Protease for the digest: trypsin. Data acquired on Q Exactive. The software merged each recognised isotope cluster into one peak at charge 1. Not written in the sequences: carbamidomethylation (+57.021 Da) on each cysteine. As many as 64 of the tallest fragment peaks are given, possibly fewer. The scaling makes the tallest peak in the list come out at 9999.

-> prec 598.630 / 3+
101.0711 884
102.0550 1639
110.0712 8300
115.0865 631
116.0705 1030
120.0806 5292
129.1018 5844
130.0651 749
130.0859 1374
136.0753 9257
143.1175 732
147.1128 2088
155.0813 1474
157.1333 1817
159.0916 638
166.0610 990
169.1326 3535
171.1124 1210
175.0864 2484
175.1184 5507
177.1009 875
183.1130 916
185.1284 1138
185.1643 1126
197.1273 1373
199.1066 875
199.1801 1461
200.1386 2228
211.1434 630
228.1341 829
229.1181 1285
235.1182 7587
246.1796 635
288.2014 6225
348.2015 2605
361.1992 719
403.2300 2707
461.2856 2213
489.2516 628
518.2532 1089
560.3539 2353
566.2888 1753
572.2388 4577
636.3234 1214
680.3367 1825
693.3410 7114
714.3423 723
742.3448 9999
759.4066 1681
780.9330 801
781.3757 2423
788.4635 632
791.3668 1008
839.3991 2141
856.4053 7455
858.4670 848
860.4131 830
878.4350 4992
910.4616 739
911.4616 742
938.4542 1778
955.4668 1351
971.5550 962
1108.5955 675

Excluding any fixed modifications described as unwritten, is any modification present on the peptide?
No, none.

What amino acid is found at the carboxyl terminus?
Arginine, i.e. R.

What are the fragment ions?
y1 +R at 175.1184; y2 +W at 361.1992; y3 +Q at 489.2516; y4 +F at 636.3234; y5 +G at 693.3410; y6 +Y at 856.4053; y7 +V at 955.4668; b5 at 572.2388; b7 +LG at 742.3448; b8 +P at 839.3991; b9 +V at 938.4542; y8-NH3^2+ at 518.2532; imm. Q at 101.0711; imm. E at 102.0550; imm. F at 120.0806; imm. Y at 136.0753; imm. W at 159.0916

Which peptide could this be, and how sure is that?
NREGDLGPVYGFQWR
P(correct): 99%

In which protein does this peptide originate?
Thymidylate synthase (DASC09_011670, A0AAV5QGX3, Saccharomycopsis crataegensis), residues 109 to 123.

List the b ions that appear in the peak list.
b5, b7, b8 and b9.